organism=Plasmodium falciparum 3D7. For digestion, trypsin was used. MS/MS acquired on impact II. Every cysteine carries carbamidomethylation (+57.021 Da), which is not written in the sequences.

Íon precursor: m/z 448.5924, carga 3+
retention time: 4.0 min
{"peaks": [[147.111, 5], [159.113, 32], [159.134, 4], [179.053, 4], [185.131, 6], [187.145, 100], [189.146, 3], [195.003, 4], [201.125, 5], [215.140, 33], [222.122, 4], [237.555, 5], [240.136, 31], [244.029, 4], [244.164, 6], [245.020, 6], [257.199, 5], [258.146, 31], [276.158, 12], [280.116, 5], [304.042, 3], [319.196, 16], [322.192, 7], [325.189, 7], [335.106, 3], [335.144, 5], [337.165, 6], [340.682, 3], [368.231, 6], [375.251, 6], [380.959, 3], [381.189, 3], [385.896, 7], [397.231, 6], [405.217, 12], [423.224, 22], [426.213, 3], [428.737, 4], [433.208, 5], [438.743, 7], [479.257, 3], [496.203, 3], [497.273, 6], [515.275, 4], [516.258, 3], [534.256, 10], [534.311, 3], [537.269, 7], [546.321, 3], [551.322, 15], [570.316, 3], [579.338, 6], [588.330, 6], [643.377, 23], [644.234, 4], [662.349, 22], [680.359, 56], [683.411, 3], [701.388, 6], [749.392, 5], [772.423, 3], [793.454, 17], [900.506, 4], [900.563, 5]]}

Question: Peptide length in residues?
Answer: Its length is 13 residues.

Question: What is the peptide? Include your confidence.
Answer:
1. SVEKKEPGAVTAK | 0.90

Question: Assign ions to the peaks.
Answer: {"147.111": "y1", "159.113": "a2", "201.125": "y2-NH3", "319.196": "y3", "322.192": "y7++", "546.321": "y6", "570.316": "y11-H2O++", "579.338": "y11++", "643.377": "y7", "701.388": "b6", "772.423": "y8", "900.506": "y9"}

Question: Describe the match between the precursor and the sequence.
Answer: A theoretical m/z of 448.5892 puts the error at +7.2 ppm.

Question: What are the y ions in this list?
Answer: y1, y3, y6, y7, y8, y9 and y11.